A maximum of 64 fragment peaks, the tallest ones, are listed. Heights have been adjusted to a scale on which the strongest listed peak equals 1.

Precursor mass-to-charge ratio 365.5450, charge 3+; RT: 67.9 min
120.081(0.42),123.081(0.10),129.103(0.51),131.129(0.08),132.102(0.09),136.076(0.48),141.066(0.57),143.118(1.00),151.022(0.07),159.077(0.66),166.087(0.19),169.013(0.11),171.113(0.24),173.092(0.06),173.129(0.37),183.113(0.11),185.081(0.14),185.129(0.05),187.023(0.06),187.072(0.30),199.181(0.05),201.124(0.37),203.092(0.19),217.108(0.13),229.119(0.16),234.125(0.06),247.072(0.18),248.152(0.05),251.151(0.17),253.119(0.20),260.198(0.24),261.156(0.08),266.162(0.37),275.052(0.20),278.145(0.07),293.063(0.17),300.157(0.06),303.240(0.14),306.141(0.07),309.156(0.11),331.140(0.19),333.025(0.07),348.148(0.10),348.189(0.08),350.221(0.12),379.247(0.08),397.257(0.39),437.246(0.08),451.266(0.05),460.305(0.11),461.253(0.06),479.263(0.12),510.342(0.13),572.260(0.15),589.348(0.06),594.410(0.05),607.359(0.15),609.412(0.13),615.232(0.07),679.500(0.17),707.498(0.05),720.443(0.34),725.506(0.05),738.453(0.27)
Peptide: GEAVEVIHKL (prob. 0.99)
Calculated mass: 1093.6132 Da
Explained intensity: 25%
Bond coverage: 7 of 9
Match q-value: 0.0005
Peak assignments:
a_2	159.077
y_3	397.257
y_6-H2O	720.443
b_2	187.072
y_6	738.453
y_2	260.198
y_5	609.412
y_4	510.342
EVIH internal	479.263
VIH internal	350.221
y_1	132.102
y_3-H2O	379.247
EAV internal	300.157

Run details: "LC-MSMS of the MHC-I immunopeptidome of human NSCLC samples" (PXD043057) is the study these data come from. Organism of origin: Homo sapiens. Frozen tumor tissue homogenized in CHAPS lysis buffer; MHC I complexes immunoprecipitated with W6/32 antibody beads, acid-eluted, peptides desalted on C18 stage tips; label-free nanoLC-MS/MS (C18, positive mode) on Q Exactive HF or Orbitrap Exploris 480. Recorded for this sample: material: lung tumor tissue; clinical group: non-small cell lung carcinoma; extract: MHC class I immunoprecipitation (W6/32), eluted peptides. Undigested sample; no protease applied.